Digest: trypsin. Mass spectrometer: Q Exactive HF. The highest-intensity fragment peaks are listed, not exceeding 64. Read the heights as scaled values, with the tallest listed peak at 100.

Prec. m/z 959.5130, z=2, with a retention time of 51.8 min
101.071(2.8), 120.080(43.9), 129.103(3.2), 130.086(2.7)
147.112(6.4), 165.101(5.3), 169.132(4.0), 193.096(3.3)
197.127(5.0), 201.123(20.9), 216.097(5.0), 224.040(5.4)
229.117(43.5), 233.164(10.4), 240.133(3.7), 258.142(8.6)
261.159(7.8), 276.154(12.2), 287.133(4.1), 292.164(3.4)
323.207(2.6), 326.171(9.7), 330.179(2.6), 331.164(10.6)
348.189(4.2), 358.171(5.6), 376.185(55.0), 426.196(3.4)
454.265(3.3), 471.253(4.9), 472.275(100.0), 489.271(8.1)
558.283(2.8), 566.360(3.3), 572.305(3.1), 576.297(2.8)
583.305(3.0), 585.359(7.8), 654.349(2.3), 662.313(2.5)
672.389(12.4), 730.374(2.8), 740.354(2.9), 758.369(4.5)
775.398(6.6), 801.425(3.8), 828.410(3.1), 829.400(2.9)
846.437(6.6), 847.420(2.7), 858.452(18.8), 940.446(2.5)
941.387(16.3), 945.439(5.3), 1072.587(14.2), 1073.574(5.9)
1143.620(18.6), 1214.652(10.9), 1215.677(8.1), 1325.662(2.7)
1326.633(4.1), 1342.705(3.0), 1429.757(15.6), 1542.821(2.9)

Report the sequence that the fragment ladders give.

Precursor: m/z 959.5130; charge: 2+; neutral mass: 1917.011 Da.

y series read C-terminus first; origin at water plus a proton (19.018):
y1 147.112: +128.094 = K
y2 276.154: +129.042 = E
y4 472.275: +196.121 = a gap, perhaps P + V
y5 585.359: +113.084 = L/I
y6 672.389: +87.030 = S
y7 801.425: +129.036 = E
y8 858.452: +57.027 = G
y10 1072.587: +214.135 = a gap, perhaps L/I + T
y11 1143.620: +71.033 = A
y12 1214.652: +71.032 = A
y13 1342.705: +128.053 = Q
y15 1542.821: +200.116 = a gap, perhaps L/I + S, or T + V
End of the y ladder to MH+: 375.20 = an unassigned stretch

The b series is read from the N-terminus and starts from a proton (1.007):
b2 229.117: +228.110 = a gap, perhaps D + L/I, or E + V, or M + P
b3 376.185: +147.068 = F
b4 489.271: +113.086 = L/I
b5 576.297: +87.026 = S
b7 775.398: +199.101 = a gap, perhaps A + Q
b8 846.437: +71.039 = A

Sequence with mass gaps: [228.110 Da]FLSQAA[214.135 Da]GESL[196.121 Da]EK. L = Leu or Ile.

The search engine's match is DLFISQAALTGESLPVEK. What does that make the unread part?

- DL: calculated 228.111, observed 228.110
- LT: calculated 214.132, observed 214.135
- PV: calculated 196.121, observed 196.121
Total: 1917.010 Da calculated, 1917.011 Da from the precursor.

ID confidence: secure, 99%
Peak assignments: y1 = 147.112, y2 = 276.154, y4 = 472.275, y5 = 585.359, y6 = 672.389, y7 = 801.425, y8 = 858.452, y10 = 1072.587, y11 = 1143.620, y11(2+) = 572.305, y12 = 1214.652, y13 = 1342.705, y14 = 1429.757, y15 = 1542.821, b2 = 229.117, b3 = 376.185, b4 = 489.271, b5 = 576.297, b7 = 775.398, b8 = 846.437, y1-18 = 129.103, y1-17 = 130.086, y2-18 = 258.142, y4-18 = 454.265, b3-18 = 358.171, b4-18 = 471.253, b5-18 = 558.283, b7-17 = 758.369, b8-18 = 828.410, b8-17 = 829.400, a2 = 201.123, a3 = 348.189, int. PV-28 = 169.132, int. PV = 197.127, int. SQ = 216.097, int. LF-28 = 233.164, int. LF = 261.159, int. SQA = 287.133, int. PVE = 326.171, immonium Q = 101.071, immonium F = 120.080